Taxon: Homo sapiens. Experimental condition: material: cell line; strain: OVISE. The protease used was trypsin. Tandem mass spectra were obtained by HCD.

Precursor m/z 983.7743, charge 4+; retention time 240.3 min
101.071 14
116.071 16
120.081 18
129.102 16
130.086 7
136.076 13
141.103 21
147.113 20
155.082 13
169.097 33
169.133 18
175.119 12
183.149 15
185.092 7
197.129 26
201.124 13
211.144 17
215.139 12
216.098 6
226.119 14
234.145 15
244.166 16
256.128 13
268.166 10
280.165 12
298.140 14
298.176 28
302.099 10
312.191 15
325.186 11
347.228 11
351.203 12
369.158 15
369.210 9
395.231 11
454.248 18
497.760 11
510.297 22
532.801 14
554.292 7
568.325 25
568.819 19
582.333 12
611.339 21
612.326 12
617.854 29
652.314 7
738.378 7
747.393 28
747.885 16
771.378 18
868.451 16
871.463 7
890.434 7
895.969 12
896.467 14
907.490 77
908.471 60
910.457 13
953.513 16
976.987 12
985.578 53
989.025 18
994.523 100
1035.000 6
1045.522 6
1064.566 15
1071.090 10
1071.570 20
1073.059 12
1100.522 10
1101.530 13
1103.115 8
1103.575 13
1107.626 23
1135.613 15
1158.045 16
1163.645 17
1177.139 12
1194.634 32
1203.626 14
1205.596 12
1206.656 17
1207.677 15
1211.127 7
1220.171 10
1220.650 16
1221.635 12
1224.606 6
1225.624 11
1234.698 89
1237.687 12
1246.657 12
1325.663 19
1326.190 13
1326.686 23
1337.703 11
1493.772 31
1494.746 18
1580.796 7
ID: APPLTRPMSLAVPGLTGGAGPAEPLSPAMSISPQATYLSK (prob. 90%)
PTMs: none
Share of listed intensity explained: 58%
Species: Homo sapiens
Observed mass: 3931.068 Da
Residues the ladder does not order: A1-P2, P3-L10, P13-A19, G20-E23, P24-L25, P27-A28, S30-I31, P33-A35
Peak annotations: 101.071 Imm-Q, 129.102 y1-H2O, 130.086 y1-NH3, 136.076 Imm-Y, 141.103 a2, 147.113 y1, 155.082 internal PG, 169.097 b2, 169.133 internal VP-CO, 183.149 internal PL-CO, 185.092 internal SP, 197.129 internal VP, 201.124 internal SL, 211.144 internal PL, 215.139 internal LT, 216.098 internal TGG, 226.119 internal PQ, 234.145 y2, 256.128 internal SPA, 268.166 internal AVP, 280.165 internal PLS-H2O, 298.140 internal PAE, 298.176 internal PLS, 312.191 internal PLT, 325.186 internal AVPG, 347.228 y3, 369.210 internal PGLT, 395.231 internal PLSP, 454.248 y8++, 497.760 y9++, 510.297 y4, 532.801 b10++, 568.325 b11++, 611.339 y5, 617.854 b12++, 738.378 y14-H2O++, 747.393 y14++, 895.969 y17++, 896.467 y17++ iso1, 907.490 y8, 994.523 y9, 1071.570 b23++, 1073.059 y21++, 1135.613 b11, 1194.634 y11, 1220.171 b26++, 1234.698 b12, 1325.663 y12, 1493.772 y14, 1580.796 y15